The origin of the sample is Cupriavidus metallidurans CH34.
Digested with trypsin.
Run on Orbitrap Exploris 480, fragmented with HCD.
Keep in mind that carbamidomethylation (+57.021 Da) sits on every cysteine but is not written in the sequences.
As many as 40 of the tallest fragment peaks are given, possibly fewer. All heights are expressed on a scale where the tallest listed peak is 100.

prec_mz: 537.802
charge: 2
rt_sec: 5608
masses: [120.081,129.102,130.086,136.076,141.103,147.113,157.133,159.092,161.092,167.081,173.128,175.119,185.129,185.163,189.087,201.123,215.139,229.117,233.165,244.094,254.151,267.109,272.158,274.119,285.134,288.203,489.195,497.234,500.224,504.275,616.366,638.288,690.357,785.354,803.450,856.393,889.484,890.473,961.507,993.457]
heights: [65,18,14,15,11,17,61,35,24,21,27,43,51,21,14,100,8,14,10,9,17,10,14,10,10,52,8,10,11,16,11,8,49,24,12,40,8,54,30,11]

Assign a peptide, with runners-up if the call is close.
IASIWTDLR (prob. 99%)

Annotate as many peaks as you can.
175.119 y1 +R, 288.203 y2 +L, 504.275 y4 +TD, 690.357 y5 +W, 890.473 y7 +SI, 961.507 y8 +A, 185.129 b2 +IA, 272.158 b3 +S, 254.151 b3-H2O, 157.133 a2, 173.128 int(SI-CO), 201.123 int(SI), 159.092 imm. W
Likely co-fragmented peptide: DLAGDFHAFYNADR/3 at m/z 537.91, with 229.117 b2, 638.288 y5, 785.354 y6, 856.393 y7, 993.457 y8